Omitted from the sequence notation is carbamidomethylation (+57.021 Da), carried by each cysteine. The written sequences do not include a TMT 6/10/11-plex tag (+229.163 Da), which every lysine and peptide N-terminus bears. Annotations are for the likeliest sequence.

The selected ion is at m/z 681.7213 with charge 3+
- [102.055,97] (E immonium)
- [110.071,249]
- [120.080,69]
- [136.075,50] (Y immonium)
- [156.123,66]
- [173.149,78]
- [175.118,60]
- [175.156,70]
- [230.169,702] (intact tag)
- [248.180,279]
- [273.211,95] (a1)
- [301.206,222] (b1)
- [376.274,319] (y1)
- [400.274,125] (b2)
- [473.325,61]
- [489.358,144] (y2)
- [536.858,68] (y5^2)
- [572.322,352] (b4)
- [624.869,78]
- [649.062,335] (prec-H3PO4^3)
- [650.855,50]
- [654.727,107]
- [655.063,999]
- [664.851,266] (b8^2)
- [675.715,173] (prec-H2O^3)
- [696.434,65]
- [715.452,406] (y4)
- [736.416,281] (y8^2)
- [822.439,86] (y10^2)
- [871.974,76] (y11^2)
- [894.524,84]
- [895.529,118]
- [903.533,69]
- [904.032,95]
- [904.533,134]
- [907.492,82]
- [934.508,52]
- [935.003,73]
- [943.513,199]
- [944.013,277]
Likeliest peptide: AVGDGY(ph)VKPEIK (0.99)
Formula: C82[13C]12H155N17[15N]3O27P; Calculated mass: 2042.1422 Da; Mass error: -0.1 ppm; Share of listed intensity explained: 53%; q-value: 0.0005; Precursor neutral mass: 2042.142 Da

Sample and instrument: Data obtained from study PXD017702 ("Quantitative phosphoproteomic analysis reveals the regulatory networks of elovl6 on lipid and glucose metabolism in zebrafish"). In terms of species, the sample is from Danio rerio. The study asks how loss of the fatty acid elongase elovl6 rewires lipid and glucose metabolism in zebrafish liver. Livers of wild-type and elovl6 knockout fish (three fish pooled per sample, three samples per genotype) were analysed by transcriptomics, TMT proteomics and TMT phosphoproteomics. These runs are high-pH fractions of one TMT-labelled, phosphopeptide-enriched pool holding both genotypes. Sample conditions: material: liver; extract: IMAC phosphopeptide enrichment; tmt mix: wild type and elovl6 knockout livers. Digestion enzyme: trypsin. Mass spectrometer Q Exactive Plus, fragmentation HCD.